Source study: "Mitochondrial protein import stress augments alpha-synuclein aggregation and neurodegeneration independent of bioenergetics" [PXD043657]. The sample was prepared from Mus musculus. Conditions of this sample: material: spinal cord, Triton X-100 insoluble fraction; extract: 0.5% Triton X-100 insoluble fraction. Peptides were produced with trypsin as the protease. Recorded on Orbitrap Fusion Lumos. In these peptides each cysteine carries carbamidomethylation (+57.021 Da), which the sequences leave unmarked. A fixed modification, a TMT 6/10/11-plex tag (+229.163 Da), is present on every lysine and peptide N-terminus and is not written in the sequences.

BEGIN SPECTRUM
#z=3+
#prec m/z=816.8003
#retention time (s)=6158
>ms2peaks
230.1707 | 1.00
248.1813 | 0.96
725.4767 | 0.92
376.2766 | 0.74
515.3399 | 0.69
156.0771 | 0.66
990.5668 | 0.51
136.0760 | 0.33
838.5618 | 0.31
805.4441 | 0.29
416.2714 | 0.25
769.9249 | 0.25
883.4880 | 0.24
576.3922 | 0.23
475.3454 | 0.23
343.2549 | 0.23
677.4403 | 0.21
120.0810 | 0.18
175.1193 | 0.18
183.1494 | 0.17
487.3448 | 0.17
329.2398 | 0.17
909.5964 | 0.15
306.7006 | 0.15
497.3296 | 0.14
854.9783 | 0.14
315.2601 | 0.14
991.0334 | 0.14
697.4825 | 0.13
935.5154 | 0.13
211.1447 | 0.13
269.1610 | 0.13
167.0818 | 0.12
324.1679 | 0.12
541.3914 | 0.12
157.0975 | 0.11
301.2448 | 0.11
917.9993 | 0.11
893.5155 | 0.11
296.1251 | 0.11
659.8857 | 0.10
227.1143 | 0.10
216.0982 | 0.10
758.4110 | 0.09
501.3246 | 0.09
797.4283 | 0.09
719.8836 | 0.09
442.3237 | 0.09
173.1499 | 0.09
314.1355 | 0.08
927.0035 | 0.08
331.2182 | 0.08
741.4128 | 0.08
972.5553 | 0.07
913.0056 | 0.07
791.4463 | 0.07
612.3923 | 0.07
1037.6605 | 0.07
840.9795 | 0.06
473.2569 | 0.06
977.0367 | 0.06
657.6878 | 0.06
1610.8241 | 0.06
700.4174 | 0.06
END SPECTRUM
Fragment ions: 136.08 is immonium Y, 183.15 is internal-PL-CO, 211.14 is internal-PL, 230.17 is tag ion, 296.13 is internal-PSE-H2O, 301.24 is a1, 314.14 is internal-PSE, 329.24 is b1, 376.28 is y1, 416.27 is b2, 475.35 is y2, 487.34 is a3, 497.33 is b3-H2O, 515.34 is b3, 576.39 is y3, 612.39 is b4, 677.44 is y4, 697.48 is a5, 725.48 is b5, 838.56 is b6, 893.52 is y6, 909.60 is b7, 972.56 is y7-H2O, 990.57 is y7, 1037.66 is b8, 1610.82 is y13
Suggested sequence: VSVPLIAQGNSYPSETTVK
Certainty: very strong
Calculated mass: 2447.3677 Da; Protein's organism: Mus musculus; Observed mass: 2447.379 Da